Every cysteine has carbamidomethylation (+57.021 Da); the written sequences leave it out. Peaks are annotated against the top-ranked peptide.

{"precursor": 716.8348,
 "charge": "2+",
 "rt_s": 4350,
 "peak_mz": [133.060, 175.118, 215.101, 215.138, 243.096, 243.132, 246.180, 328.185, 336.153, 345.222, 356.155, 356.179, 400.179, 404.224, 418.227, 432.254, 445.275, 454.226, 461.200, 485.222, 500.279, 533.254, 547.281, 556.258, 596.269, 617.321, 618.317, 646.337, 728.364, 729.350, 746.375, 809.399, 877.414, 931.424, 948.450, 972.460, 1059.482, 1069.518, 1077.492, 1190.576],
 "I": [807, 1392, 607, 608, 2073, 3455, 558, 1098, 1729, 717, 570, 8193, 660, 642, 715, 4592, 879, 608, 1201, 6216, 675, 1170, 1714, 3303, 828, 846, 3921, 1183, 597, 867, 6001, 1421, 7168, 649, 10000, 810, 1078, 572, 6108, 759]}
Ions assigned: 175.118 is y1 +R | 345.222 is y3 +GI | 432.254 is y4 +S | 547.281 is y5 +D | 618.317 is y6 +A | 746.375 is y7 +Q | 877.414 is y8 +M | 948.450 is y9 +A | 1077.492 is y10 +E | 1190.576 is y11 +L | 243.096 is b2 +[Formyl]-DV | 356.179 is b3 +L | 485.222 is b4 +E | 556.258 is b5 +A | 728.364 is y7-18 | 729.350 is y7-17 | 931.424 is y9-17 | 1059.482 is y10-18 | 215.101 is a2 | 328.185 is a3 | 215.138 is internal LE-28 | 243.132 is internal LE
Matches:
* [Formyl]-DVLEAMQADSGIR: high
PTMs: formylation on the N-terminus | Elemental formula: C58H97N17O23S | Monoisotopic mass: 1431.6664 Da | Error: -7.9 ppm | Bonds covered: 10 of 12 | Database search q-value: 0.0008 | Measured neutral mass: 1431.655 Da

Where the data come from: Protease for the digest: trypsin. MS instrument: Orbitrap Fusion Lumos | fragmentation: HCD.